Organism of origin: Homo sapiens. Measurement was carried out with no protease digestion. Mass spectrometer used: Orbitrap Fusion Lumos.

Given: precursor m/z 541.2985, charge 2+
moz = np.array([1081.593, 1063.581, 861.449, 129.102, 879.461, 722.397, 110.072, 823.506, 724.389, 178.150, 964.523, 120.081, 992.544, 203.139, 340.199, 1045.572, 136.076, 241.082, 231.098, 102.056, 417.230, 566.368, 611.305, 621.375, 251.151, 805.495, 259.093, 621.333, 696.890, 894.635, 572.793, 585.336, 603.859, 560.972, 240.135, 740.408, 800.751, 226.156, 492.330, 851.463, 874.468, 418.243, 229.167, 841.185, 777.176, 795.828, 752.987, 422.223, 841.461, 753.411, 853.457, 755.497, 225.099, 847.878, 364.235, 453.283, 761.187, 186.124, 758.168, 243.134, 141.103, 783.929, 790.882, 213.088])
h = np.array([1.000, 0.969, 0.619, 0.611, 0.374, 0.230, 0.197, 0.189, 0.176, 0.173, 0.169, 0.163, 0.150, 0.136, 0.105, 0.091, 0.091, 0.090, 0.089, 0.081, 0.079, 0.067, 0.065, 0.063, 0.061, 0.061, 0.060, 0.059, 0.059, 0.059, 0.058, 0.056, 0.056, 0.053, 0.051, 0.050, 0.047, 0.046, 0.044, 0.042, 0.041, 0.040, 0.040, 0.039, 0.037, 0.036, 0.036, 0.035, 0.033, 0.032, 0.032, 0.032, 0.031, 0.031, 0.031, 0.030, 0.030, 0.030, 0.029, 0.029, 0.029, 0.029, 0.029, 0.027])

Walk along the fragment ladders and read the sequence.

With a charge of 2+, the precursor at m/z 541.2985 amounts to 1080.582 Da as a neutral molecule.

The y ladder begins at 19.018 (water plus a proton) and is read from the C-terminus:
y2 203.139: +184.121 = tentatively A + L/I, order unknown
y3 340.199: +137.060 = H
y4 453.283: +113.084 = L/I
y5 566.368: +113.085 = L/I
y7 823.506: +257.138 = tentatively E + K, or R + T, order unknown
MH+ minus the last y ion: 258.08 = a gap consistent with E + E

b series, N-terminal end first, starting from the mass of a proton (1.007):
b2 259.093: +258.086 = a gap consistent with E + E
b? 879.461: +620.368 = a gap that this step does not resolve
b? 992.544: +113.083 = L/I
Interval from the last b ion to the full peptide (MH+ less H2O): 71.04 = A

Result: [258.086 Da][257.138 Da]LLHLA, incomplete where a mass is shown. Read L as L or I.

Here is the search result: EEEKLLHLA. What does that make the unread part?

The gap of 258.086 is EE, calculated 258.085.
The gap of 257.138 is EK, calculated 257.138.
Calculated mass 1080.582 Da; observed 1080.582 Da.

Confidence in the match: confident
Fragment annotation: a1 102.056, H immonium 110.072, y2 203.139, a2 231.098, b2-H2O 241.082, b2 259.093, y3 340.199, int LLH 364.235, y4 453.283, int KLLH 492.330, y5 566.368, b5-H2O 611.305, b6-H2O 724.389, y7-H2O 805.495, y7 823.506, a7 851.463, b7-H2O 861.449, b7 879.461, b8 992.544, precursor 1081.593